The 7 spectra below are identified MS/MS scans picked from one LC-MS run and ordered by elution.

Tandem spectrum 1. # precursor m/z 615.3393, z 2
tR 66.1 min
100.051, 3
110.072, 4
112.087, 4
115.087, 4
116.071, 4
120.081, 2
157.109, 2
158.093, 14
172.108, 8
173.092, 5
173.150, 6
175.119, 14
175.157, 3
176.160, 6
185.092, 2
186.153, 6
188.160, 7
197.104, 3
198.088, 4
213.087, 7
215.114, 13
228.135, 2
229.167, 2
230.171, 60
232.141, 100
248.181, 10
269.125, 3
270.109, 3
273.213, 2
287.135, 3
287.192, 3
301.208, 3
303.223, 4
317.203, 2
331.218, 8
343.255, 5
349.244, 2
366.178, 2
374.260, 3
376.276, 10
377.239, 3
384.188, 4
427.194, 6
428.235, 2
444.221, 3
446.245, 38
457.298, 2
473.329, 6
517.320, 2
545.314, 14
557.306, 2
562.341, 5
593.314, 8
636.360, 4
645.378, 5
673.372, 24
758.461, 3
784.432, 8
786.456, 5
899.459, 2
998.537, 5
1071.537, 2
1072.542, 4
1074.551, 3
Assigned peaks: 175.119 y1 +R, 232.141 y2 +G, 444.221 y4 +PD, 557.306 y5 +L, 784.432 y7 +VQ, 899.459 y8 +D, 331.218 b1 +[TMT6plex]-T, 446.245 b2 +D, 545.314 b3 +V, 673.372 b4 +Q, 786.456 b5 +L, 998.537 b7 +PD, 157.109 y1-H2O, 158.093 y1-NH3, 215.114 y2-NH3, 427.194 y4-NH3, 428.235 b2-H2O, 303.223 a1, 517.320 a3, 645.378 a4, 758.461 a5, 185.092 int(PD-CO), 213.087 int(PD), 228.135 int(VQ), 270.109 int(PDG), 112.087 immonium R-NH3, 230.171 tag ion
First choice: [TMT6plex]-TDVQLPDGR, 0.99
Calculated monoisotopic mass: 1228.6615 Da; Intensity explained: 69%

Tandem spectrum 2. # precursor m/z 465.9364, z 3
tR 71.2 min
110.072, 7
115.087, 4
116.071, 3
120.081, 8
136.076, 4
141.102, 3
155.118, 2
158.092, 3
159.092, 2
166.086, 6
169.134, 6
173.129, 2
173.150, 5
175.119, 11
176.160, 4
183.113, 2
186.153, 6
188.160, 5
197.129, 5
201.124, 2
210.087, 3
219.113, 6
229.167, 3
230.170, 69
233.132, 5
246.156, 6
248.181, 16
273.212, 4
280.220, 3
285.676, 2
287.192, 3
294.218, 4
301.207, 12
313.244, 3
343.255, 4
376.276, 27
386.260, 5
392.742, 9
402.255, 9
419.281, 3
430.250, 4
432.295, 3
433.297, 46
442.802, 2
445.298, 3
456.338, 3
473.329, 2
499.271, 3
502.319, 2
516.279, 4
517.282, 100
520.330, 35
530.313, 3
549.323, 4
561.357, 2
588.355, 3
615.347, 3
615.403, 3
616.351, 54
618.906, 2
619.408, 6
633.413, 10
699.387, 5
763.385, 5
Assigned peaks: 376.276 y1 +K[TMT6plex], 433.297 y2 +G, 520.330 y3 +S, 633.413 y4 +L, 301.207 b1 +[TMT6plex]-A, 402.255 b2 +T, 517.282 b3 +D, 616.351 b4 +V, 763.385 b5 +M[Oxidation], 502.319 y3-H2O, 615.403 y4-H2O, 499.271 b3-H2O, 699.387 b5-CH4SO, 273.212 a1, 588.355 a4, 173.129 int(LS-CO), 183.113 int(LS-H2O), 201.124 int(LS), 230.170 tag ion
First choice: [TMT6plex]-ATDVM[Oxidation]LSGK[TMT6plex], 0.99
Calculated monoisotopic mass: 1394.7845 Da; Intensity explained: 66%

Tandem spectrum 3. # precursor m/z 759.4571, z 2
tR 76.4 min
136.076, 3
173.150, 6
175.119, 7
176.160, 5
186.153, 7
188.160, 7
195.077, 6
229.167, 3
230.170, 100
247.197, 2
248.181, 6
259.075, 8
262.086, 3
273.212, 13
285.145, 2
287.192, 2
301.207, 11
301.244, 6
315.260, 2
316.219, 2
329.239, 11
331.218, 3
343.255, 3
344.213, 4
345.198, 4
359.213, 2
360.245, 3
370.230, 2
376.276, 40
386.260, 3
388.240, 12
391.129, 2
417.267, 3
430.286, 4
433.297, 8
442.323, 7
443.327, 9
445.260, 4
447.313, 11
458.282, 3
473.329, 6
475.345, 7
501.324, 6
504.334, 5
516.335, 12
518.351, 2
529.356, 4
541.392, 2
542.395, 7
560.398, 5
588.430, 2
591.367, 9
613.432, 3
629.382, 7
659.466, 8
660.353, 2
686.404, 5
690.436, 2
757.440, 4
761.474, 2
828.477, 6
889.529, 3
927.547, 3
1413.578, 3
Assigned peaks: 376.276 y1 +K[TMT6plex], 433.297 y2 +G, 504.334 y3 +A, 591.367 y4 +S, 690.436 y5 +V, 761.474 y6 +A, 889.529 y8 +GA, 301.207 b1 +[TMT6plex]-A, 388.240 b2 +S, 501.324 b3 +L, 629.382 b4 +Q, 686.404 b5 +G, 757.440 b6 +A, 828.477 b7 +A, 927.547 b8 +V, 370.230 b2-H2O, 273.212 a1, 360.245 a2, 473.329 a3, 230.170 tag ion
First choice: [TMT6plex]-ASLQGAAVSAGK[TMT6plex], 0.99
Calculated monoisotopic mass: 1516.8979 Da; Intensity explained: 55%

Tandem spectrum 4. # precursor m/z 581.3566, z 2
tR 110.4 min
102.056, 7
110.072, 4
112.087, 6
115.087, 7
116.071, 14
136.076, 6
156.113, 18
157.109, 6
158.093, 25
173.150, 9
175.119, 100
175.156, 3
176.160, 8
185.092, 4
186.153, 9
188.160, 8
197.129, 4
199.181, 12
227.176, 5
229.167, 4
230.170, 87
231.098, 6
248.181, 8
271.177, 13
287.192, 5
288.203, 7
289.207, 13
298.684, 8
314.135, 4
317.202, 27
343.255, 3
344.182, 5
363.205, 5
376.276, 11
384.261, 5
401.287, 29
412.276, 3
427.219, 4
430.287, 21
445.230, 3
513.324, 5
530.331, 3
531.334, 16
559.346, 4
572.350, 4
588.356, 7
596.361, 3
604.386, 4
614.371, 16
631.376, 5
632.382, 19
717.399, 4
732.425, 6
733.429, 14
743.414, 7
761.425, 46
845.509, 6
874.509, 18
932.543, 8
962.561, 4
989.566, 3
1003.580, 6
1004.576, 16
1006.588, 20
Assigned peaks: 175.119 y1 +R, 288.203 y2 +I, 401.287 y3 +L, 530.331 y4 +E, 631.376 y5 +T, 732.425 y6 +T, 845.509 y7 +L, 317.202 b1 +[TMT6plex]-S, 430.287 b2 +L, 531.334 b3 +T, 632.382 b4 +T, 761.425 b5 +E, 874.509 b6 +L, 157.109 y1-H2O, 158.093 y1-NH3, 271.177 y2-NH3, 384.261 y3-NH3, 412.276 b2-H2O, 513.324 b3-H2O, 614.371 b4-H2O, 743.414 b5-H2O, 289.207 a1, 604.386 a4, 733.429 a5, 572.350 precursor-H2O++, 199.181 int(LI-CO), 227.176 int(LI), 231.098 int(TE), 344.182 int(TEL), 445.230 int(LTTE), 102.056 immonium E, 112.087 immonium R-NH3, 230.170 tag ion
First choice: [TMT6plex]-SLTTELIR, 0.99
Calculated monoisotopic mass: 1160.6968 Da; Intensity explained: 71%

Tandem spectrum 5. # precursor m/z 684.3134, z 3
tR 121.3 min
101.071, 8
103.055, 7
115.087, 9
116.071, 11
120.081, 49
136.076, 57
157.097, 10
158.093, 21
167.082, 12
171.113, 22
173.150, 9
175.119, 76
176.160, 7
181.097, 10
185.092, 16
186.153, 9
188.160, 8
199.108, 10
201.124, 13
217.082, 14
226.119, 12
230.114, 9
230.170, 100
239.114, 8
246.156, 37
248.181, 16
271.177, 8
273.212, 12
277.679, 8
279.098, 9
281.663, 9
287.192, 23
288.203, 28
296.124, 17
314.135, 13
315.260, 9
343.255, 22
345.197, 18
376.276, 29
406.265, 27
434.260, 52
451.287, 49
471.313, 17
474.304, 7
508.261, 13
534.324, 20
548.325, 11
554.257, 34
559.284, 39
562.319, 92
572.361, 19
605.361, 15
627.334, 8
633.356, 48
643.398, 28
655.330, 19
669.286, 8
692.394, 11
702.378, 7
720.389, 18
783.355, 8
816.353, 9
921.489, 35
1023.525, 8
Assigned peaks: 175.119 y1 +R, 554.257 y4 +SYE, 669.286 y5 +D, 816.353 y6 +F, 287.192 b1 +[TMT6plex]-G, 434.260 b2 +F, 562.319 b3 +Q, 633.356 b4 +A, 720.389 b5 +S, 158.093 y1-NH3, 702.378 b5-H2O, 406.265 a2, 534.324 a3, 605.361 a4, 692.394 a5, 296.124 int(PTD-H2O), 314.135 int(PTD), 101.071 immonium Q, 120.081 immonium F, 136.076 immonium Y, 230.170 tag ion
First choice: [TMT6plex]-GFQASPTDSDFDSYER, 0.99
Calculated monoisotopic mass: 2049.9119 Da; Intensity explained: 52%
Looks chimeric with: [TMT6plex]-LQTAYDITTQQPSEAR, charge 3, m/z 684.36; its peaks: 246.156 y2, 471.313 b2, 559.284 y5, 572.361 b3, 643.398 b4, 921.489 b6

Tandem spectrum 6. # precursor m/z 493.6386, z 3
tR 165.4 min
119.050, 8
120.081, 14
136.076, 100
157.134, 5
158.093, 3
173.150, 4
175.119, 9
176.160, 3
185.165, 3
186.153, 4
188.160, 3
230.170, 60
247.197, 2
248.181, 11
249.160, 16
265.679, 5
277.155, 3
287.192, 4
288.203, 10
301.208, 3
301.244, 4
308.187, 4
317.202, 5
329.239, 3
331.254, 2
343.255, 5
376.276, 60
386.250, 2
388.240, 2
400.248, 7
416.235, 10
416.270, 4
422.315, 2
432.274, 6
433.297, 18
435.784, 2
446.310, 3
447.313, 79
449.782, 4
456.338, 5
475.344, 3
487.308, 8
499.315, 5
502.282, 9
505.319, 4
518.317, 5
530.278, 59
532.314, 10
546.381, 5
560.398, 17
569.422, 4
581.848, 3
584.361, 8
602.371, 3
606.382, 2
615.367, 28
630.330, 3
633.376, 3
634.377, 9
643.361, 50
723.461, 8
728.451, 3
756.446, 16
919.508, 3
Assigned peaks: 376.276 y1 +K[TMT6plex], 447.313 y2 +A, 560.398 y3 +L, 723.461 y4 +Y, 287.192 b1 +[TMT6plex]-G, 416.235 b2 +E, 530.278 b3 +N, 643.361 b4 +L, 756.446 b5 +L, 919.508 b6 +Y, 388.240 a2, 502.282 a3, 615.367 a4, 728.451 a5, 249.160 int(LY-CO), 277.155 int(LY), 136.076 immonium Y, 230.170 tag ion
First choice: [TMT6plex]-GENLLYLAK[TMT6plex], 0.99
Calculated monoisotopic mass: 1477.8910 Da; Intensity explained: 69%

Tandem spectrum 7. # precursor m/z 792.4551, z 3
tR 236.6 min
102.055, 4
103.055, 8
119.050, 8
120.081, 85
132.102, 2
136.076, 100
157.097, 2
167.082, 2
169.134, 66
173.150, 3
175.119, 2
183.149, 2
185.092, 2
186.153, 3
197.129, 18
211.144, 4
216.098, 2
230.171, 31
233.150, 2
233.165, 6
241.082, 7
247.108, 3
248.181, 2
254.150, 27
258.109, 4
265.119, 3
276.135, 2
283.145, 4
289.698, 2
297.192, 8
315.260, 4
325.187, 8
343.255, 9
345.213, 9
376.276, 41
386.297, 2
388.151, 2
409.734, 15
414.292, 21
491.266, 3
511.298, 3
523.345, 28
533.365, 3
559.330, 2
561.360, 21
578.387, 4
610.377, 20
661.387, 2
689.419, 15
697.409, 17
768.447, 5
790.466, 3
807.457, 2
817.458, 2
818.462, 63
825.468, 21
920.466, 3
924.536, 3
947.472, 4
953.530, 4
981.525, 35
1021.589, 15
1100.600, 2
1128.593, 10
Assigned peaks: 376.276 y1 +K[TMT6plex], 523.345 y2 +F, 610.377 y3 +S, 697.409 y4 +S, 768.447 y5 +A, 825.468 y6 +G, 924.536 y7 +V, 1021.589 y8 +P, 511.298 y8++, 343.255 b1 +[TMT6plex]-L, 414.292 b2 +A, 561.360 b3 +F, 689.419 b4 +Q, 818.462 b5 +E, 981.525 b6 +Y, 1128.593 b7 +F, 807.457 y6-H2O, 559.330 y9-NH3++, 315.260 a1, 386.297 a2, 533.365 a3, 790.466 a5, 953.530 a6, 1100.600 a7, 157.097 int(VG), 169.134 int(PV-CO), 183.149 int(IP-CO), 197.129 int(PV), 211.144 int(IP), 216.098 int(GAS), 254.150 int(PVG), 258.109 int(QE), 276.135 int(FQ), 325.187 int(PVGA), 102.055 immonium E, 120.081 immonium F, 136.076 immonium Y, 230.171 tag ion
First choice: [TMT6plex]-LAFQEYFIIPVGASSFK[TMT6plex], 0.99
Calculated monoisotopic mass: 2374.3343 Da; Intensity explained: 86%

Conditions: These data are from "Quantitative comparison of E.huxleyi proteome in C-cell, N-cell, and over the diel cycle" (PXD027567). The sample originates from Emiliania huxleyi. Digestion was done with trypsin. How were the spectra acquired? On Q Exactive HF, using HCD.